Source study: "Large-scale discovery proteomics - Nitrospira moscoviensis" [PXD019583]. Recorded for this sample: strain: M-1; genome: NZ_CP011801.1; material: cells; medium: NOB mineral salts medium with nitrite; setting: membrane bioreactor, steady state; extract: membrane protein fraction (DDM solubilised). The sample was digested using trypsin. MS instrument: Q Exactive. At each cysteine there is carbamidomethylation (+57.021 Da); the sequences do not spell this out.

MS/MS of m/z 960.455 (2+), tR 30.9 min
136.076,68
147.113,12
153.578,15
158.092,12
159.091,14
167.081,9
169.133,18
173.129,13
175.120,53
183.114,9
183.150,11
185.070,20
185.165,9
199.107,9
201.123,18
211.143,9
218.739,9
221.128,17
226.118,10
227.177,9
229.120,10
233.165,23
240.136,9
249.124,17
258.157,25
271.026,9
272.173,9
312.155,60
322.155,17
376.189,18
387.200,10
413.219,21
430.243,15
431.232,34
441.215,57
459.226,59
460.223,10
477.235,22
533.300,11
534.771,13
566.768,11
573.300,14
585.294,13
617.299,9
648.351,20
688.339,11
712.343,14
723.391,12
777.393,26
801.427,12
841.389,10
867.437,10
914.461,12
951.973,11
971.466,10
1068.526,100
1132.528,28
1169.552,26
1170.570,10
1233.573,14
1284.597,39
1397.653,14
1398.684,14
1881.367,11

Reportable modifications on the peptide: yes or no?
Yes. To be listed: cyclisation to pyroglutamate on the N-terminus and oxidation on M16.

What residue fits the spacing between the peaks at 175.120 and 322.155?
gap=147.035; residue=methionine (M) with oxidation; residue mass=147.035

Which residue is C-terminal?
That is arginine (R).

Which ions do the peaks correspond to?
175.120: y1 +R
322.155: y2 +M(+15.99)
712.343: y6
841.389: y7 +E
1132.528: y10 +PGH
566.768: y10²⁺
1233.573: y11 +T
617.299: y11²⁺
312.155: b3 +(-17.03)-QVT
459.226: b4 +F
158.092: y1-NH3
258.157: y2-CH4SO
430.243: y4-CH4SO
648.351: y6-CH4SO
777.393: y7-CH4SO
1068.526: y10-CH4SO
534.771: y10-CH4SO²⁺
585.294: y11-CH4SO²⁺
1284.597: y12-CH4SO
441.215: b4-H2O
867.437: b8-H2O
183.114: a2
431.232: a4
376.189: int FLD
477.235: int TFLD

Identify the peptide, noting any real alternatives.
(-17.03)-QVTFLDTPGHEAFTAM(+15.99)R, 99%

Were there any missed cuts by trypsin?
Count: 0.